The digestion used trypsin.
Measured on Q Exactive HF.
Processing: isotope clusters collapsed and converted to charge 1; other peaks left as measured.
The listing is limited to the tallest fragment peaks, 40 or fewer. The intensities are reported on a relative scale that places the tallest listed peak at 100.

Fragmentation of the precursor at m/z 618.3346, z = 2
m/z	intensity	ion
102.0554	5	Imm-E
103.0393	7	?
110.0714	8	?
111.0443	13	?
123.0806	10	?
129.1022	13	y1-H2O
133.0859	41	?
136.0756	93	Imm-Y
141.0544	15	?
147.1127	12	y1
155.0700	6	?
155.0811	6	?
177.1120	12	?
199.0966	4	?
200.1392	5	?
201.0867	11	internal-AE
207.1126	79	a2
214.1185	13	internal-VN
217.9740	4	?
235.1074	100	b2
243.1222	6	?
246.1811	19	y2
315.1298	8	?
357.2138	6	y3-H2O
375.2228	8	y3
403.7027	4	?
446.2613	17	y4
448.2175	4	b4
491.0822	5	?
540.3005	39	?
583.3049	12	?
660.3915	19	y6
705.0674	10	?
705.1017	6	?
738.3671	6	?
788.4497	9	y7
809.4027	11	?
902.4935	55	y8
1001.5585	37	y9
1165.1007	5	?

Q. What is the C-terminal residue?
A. K, that is, lysine.

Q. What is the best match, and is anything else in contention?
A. YAVNQTLAEVK
How sure: high
Next best: nothing close

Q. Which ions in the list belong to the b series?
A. b2 and b4.

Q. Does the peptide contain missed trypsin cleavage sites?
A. Missed sites: 0.